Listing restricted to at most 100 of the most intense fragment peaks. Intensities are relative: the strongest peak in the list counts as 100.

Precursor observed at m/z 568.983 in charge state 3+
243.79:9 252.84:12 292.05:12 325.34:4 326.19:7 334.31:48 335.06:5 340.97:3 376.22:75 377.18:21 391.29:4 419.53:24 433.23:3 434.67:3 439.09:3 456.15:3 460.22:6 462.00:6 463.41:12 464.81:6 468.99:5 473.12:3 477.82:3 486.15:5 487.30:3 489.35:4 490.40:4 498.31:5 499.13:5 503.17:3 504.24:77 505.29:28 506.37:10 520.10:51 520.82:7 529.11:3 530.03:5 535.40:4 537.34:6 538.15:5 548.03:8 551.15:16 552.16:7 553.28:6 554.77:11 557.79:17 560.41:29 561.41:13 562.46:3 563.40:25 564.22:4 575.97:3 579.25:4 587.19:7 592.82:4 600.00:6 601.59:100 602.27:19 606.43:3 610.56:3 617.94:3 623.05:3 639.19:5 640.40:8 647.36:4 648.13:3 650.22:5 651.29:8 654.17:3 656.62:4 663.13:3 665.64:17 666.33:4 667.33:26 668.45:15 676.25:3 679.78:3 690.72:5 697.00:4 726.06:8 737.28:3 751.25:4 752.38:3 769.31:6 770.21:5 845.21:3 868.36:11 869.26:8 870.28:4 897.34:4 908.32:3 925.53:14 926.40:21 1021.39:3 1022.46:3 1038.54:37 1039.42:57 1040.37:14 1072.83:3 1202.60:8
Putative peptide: DPLNETVVGLYQK(tmt)
Reliability: probable, 95%
Lower-ranked matches: DPLNEVTVGLYQK(tmt) (unlikely, 5%)
Modified residues: a TMT 6/10/11-plex tag on K13
Formula: C74[13C]4H126N17[15N]O24
Explained intensity: 53%
Cleavages seen: 7 of 12
Neutral mass: 1703.927 Da
Residues whose order the peaks leave open: D1-L3, N4-V7
Assigned peaks (best match): b11++ = 601.59 | y2 = 504.24 | y1 = 376.22 | b10++ = 520.10 | y3++ = 334.31 | b10 = 1038.54 | y2 isotope = 505.29 | y3 = 667.33 | y5++ = 419.53 | y1 isotope = 377.18 | b12++ = 665.64 | b5-H2O = 551.15 | y3 isotope = 668.45 | b9 = 925.53 | y2++ = 252.84 | b9++ = 463.41 | b8 = 868.36 | b3 = 326.19 | b7 = 769.31

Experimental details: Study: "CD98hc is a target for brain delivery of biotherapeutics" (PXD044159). Organism of origin: Homo sapiens. Protein digestion was performed with trypsin. Setup: Orbitrap Fusion, CID. Fragment masses are of low resolution, good to about 0.5 m/z.